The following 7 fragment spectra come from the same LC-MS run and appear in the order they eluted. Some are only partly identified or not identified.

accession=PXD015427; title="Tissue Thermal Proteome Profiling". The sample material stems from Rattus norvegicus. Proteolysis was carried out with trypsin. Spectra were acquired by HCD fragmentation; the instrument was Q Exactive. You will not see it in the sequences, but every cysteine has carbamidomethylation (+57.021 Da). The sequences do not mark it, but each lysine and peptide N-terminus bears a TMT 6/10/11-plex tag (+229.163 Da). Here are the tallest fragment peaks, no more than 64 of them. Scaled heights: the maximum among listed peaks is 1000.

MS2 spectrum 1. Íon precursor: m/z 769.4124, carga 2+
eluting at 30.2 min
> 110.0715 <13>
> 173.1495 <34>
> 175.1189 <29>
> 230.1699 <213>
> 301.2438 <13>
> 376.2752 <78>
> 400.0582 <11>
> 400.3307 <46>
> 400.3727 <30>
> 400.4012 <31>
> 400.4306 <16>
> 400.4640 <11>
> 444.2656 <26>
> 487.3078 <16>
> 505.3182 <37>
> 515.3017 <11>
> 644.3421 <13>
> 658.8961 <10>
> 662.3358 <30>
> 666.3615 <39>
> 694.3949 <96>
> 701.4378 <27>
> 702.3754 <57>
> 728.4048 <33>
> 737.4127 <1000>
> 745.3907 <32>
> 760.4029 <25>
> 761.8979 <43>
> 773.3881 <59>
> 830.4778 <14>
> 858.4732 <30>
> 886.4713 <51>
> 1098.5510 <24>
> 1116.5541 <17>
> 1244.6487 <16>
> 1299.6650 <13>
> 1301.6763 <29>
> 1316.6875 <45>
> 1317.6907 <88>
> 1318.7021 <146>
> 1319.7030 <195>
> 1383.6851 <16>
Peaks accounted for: nothing assigned
Proposed sequence: no confident match
Measured neutral mass: 1536.810 Da

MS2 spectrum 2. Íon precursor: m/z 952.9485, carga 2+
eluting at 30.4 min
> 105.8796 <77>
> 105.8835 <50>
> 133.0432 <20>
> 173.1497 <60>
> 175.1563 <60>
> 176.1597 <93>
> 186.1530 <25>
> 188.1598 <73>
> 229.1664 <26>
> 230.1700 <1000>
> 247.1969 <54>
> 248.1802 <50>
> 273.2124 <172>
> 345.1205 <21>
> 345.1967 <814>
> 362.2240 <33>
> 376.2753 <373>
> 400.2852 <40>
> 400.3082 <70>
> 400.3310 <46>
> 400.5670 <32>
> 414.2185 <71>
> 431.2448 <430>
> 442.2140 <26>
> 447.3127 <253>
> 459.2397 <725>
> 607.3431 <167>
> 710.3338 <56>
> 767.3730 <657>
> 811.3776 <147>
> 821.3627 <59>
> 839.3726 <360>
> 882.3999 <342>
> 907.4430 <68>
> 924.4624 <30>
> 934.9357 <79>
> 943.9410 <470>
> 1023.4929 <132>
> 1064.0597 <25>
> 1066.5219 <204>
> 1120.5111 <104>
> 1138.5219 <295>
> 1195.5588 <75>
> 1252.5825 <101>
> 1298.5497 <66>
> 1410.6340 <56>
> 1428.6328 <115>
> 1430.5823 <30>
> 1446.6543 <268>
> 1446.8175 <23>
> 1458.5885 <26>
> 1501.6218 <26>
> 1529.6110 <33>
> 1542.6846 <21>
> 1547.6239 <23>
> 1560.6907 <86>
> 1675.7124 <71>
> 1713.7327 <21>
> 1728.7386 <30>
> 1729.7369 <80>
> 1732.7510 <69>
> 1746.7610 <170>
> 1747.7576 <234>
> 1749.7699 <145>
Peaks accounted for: nothing assigned
Proposed sequence: no reliable match
Measured neutral mass: 1903.882 Da

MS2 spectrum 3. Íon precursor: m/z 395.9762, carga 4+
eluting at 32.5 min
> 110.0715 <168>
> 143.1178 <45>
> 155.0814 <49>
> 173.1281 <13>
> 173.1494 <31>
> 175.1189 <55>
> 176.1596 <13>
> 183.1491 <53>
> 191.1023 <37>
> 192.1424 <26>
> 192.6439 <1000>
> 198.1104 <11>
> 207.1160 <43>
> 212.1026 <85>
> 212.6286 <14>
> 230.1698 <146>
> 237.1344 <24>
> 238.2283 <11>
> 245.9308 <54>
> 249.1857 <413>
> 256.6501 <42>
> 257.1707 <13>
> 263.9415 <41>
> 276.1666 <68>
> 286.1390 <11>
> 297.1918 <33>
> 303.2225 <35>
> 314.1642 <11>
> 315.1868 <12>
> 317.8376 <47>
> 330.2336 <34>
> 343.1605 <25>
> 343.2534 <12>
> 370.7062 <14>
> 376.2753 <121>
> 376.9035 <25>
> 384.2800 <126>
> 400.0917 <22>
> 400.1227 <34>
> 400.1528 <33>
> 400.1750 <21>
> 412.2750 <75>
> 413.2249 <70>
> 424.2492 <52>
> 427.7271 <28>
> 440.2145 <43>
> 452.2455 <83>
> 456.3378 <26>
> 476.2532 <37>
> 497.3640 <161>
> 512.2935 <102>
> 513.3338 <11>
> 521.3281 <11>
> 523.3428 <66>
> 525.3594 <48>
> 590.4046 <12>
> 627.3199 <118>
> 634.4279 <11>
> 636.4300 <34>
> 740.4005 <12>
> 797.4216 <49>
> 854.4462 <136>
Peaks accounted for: nothing assigned
Proposed sequence: none found
Measured neutral mass: 1579.876 Da

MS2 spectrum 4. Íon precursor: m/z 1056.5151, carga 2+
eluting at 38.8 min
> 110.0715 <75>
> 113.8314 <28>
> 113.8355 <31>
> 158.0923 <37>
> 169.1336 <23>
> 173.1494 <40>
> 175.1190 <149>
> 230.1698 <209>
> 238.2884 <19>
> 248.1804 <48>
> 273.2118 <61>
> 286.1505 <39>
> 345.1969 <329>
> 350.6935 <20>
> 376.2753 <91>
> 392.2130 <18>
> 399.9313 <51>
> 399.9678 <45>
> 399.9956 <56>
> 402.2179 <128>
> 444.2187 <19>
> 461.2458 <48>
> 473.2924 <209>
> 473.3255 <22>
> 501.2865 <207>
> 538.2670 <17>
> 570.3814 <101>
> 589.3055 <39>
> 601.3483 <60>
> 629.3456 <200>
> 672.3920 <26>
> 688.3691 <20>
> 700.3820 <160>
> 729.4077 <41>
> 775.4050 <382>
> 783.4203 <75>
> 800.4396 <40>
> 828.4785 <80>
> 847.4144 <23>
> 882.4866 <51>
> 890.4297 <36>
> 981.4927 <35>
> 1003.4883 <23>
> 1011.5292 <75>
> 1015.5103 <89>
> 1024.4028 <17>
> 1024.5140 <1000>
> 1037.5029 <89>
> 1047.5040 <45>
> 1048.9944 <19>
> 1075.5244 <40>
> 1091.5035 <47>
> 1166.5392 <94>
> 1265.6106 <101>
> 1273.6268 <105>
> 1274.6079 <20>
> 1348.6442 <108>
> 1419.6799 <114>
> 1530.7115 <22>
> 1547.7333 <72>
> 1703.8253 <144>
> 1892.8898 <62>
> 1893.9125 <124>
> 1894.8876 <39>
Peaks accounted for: nothing assigned
Proposed sequence: none found
Measured neutral mass: 2111.016 Da

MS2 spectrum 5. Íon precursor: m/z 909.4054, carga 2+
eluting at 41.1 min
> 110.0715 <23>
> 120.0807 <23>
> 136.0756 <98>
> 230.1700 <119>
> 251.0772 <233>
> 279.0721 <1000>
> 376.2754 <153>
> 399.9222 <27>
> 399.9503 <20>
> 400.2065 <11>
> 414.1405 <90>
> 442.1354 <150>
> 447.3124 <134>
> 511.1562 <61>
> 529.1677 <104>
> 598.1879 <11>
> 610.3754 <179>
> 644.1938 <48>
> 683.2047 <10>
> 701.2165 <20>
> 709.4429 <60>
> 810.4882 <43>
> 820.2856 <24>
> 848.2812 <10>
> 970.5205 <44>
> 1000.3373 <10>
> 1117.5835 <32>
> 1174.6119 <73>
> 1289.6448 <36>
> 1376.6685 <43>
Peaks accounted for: nothing assigned
Proposed sequence: unidentified
Measured neutral mass: 1816.796 Da

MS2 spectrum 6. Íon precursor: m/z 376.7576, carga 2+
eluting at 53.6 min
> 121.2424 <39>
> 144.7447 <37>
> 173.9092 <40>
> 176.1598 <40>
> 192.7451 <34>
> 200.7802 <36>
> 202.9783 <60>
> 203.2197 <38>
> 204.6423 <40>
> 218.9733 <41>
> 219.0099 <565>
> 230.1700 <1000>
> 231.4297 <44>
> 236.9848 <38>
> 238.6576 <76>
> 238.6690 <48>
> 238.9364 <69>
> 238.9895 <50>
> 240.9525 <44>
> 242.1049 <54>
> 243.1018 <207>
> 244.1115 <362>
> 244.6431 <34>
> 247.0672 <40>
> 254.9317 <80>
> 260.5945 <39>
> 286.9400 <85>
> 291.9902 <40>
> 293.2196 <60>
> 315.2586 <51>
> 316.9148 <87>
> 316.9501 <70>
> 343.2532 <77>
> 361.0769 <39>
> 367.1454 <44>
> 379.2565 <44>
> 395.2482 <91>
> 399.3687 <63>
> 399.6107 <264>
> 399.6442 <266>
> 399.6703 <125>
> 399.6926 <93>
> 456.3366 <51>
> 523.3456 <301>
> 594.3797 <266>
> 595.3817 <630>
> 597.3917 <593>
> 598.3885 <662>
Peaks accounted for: nothing assigned
Proposed sequence: unidentified
Measured neutral mass: 751.501 Da

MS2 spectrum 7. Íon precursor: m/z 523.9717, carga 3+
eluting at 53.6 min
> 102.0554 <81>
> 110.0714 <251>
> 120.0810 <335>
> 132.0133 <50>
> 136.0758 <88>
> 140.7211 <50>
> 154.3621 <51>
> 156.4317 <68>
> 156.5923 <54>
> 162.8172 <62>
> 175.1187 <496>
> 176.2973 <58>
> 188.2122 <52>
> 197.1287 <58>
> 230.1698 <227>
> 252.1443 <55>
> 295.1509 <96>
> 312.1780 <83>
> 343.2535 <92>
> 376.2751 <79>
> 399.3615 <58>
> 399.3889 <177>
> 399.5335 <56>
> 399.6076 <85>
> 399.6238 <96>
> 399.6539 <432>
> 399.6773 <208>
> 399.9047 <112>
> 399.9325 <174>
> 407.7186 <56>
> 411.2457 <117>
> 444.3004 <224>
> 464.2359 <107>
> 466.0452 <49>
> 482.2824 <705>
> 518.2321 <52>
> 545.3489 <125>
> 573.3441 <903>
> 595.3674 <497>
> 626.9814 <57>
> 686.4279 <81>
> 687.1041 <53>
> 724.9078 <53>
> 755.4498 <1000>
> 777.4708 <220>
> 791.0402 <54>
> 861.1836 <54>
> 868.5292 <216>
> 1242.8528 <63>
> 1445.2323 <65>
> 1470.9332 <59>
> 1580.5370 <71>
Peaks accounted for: nothing assigned
Proposed sequence: not identified
Measured neutral mass: 1568.893 Da